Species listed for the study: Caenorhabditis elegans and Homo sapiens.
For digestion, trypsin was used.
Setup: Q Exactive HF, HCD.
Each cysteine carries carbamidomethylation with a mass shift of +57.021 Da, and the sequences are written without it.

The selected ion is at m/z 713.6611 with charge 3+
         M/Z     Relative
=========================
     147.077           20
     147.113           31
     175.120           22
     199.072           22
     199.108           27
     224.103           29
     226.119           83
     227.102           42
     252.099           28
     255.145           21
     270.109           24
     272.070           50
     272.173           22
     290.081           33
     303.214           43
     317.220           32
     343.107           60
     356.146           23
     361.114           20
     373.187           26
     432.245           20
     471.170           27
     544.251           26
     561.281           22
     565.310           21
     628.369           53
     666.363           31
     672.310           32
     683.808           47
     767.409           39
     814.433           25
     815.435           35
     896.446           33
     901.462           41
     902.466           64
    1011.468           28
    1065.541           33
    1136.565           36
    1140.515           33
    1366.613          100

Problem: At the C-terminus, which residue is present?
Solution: Lysine (K)

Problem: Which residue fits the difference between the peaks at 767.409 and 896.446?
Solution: Difference 129.037, in line with glutamate (E) (residue mass 129.043).

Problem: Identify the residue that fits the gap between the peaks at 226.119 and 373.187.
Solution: Peak-to-peak difference 147.068; matches phenylalanine (F), residue mass 147.068.

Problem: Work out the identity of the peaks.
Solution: 147.113 (y1 +K), 303.214 (y2 +R), 565.310 (y4 +FD), 666.363 (y5 +T), 767.409 (y6 +T), 896.446 (y7 +E), 1011.468 (y8 +D), 1140.515 (y9 +E), 1366.613 (y11 +PE), 683.808 (y11++), 226.119 (b2 +PQ), 373.187 (b3 +F), 544.251 (b5 +GN), 672.310 (b6 +Q), 199.108 (internal-TP), 227.102 (internal-PE), 356.146 (internal-PEE), 471.170 (internal-PEED)

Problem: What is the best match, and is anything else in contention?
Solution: PQFGNQTPEEDETTFDRK - 0.99

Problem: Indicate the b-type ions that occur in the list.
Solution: b2, b3, b5 and b6.

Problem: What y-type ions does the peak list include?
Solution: y1, y2, y4, y5, y6, y7, y8, y9 and y11.